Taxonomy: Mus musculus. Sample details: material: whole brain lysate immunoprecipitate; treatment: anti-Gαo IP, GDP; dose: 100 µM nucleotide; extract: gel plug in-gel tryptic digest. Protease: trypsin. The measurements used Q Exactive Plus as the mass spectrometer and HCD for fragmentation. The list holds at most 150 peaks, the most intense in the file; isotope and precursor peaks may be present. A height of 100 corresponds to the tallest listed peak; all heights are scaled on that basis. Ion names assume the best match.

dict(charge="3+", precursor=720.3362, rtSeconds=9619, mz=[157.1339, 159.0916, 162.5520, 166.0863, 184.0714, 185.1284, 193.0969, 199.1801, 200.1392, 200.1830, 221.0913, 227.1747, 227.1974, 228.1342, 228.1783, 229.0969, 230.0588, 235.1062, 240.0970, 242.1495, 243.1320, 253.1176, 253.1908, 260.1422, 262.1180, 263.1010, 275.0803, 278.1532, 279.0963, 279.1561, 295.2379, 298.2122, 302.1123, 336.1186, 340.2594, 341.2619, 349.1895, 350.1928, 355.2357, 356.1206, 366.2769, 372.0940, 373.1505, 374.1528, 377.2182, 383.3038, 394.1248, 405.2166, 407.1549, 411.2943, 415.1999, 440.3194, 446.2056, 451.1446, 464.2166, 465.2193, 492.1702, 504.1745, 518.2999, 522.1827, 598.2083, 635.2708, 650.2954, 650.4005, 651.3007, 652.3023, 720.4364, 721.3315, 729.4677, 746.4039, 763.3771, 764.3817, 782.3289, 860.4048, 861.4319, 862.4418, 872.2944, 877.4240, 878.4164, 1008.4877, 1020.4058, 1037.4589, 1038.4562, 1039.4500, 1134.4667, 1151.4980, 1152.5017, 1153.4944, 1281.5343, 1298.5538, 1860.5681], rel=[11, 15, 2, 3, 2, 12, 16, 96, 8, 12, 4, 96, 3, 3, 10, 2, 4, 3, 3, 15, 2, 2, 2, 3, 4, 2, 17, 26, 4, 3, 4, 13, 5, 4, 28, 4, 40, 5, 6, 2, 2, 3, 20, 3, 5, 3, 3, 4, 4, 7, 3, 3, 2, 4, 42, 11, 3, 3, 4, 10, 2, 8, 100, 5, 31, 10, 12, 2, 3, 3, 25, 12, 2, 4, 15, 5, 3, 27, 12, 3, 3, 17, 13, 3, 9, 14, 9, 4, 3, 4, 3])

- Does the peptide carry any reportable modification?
  Yes, it has carbamidomethylation on C11.

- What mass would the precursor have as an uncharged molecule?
  A neutral mass of 2157.987 Da follows from (m/z − 1.00728) × 3.

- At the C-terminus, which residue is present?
  Lysine, K.

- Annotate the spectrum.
  y2 +MK	278.1532
y3 +A	349.1895
y4 +D	464.2166
y5 +W	650.2954
y6 +I	763.3771
y7 +N	877.4240
y8 +C[Carbamidomethyl]	1037.4589
y9 +N	1151.4980
y10 +F	1298.5538
b2 +LL	227.1747
b3 +L	340.2594
b4 +A	411.2943
b7 +GYD	746.4039
b8 +D	861.4319
b9 +F	1008.4877
y2-H2O	260.1422
y4-H2O	446.2056
y7-NH3	860.4048
y9-NH3	1134.4667
y10-NH3	1281.5343
a2	199.1801
a4	383.3038
int(LA-CO)	157.1339
int(LA)	185.1284
int(GY-CO)	193.0969
int(NI-CO)	200.1392
int(GY)	221.0913
int(NI)	228.1342
int(DF-CO)	235.1062
int(LAG)	242.1495
int(FN)	262.1180
int(DF)	263.1010
int(NC[Carbamidomethyl])	275.0803
int(YD)	279.0963
int(LLA)	298.2122
int(WD)	302.1123
int(GYD)	336.1186
int(LLAG)	355.2357
int(WDA)	373.1505
int(YDD)	394.1248
int(AGYD)	407.1549
int(IWD)	415.1999
int(GYDD)	451.1446
int(DDFN)	492.1702
immonium W	159.0916
a2 13C	200.1830
b2 13C	228.1783
y2 13C	279.1561
b3 13C	341.2619
y3 13C	350.1928
int(WDA) 13C	374.1528
y4 13C	465.2193
y5 13C	651.3007
y5 13C2	652.3023
y6 13C	764.3817
b8 13C	862.4418
y8 13C	1038.4562
y9 13C	1152.5017

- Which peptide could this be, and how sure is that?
  LLLAGYDDFNC[Carbamidomethyl]NIWDAMK
Reliability: 99%

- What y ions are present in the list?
  y2, y3, y4, y5, y6, y7, y8, y9 and y10.

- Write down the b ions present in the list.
  b2, b3, b4, b7, b8 and b9.

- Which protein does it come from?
  Guanine nucleotide-binding protein G(I)/G(S)/G(T) subunit beta-2 (Gnb2, P62880), residues 284 to 301.

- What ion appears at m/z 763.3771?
  You are looking at y6 at m/z 763.3771, which corresponds to the last 6 residues (IWDAMK), charge 1+.